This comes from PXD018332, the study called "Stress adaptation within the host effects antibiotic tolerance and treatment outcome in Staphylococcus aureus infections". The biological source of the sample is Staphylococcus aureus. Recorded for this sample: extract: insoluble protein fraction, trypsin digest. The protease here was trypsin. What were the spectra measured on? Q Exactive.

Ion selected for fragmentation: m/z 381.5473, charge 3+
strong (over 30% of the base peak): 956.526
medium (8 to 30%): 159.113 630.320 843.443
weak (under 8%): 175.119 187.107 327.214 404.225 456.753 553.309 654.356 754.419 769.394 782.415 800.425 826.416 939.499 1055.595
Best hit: SVIGRPETQR
Chance of being right: 0.99
Chemical formula: C47H83N17O16; Theoretical neutral mass: 1141.6204 Da; Precursor error: -0.3 ppm; Cleavages seen: 6 of 9; Protein: Large ribosomal subunit protein uL30 (rpmD, P0A0F9); Residues: 11-20; Precursor neutral mass: 1141.620 Da
Identified fragments:
159.113	a2
175.119	y1
187.107	b2
327.214	IGR internal
404.225	y3
630.320	y5
769.394	y6-NH3
826.416	y7-NH3
843.443	y7
939.499	y8-NH3
956.526	y8
1055.595	y9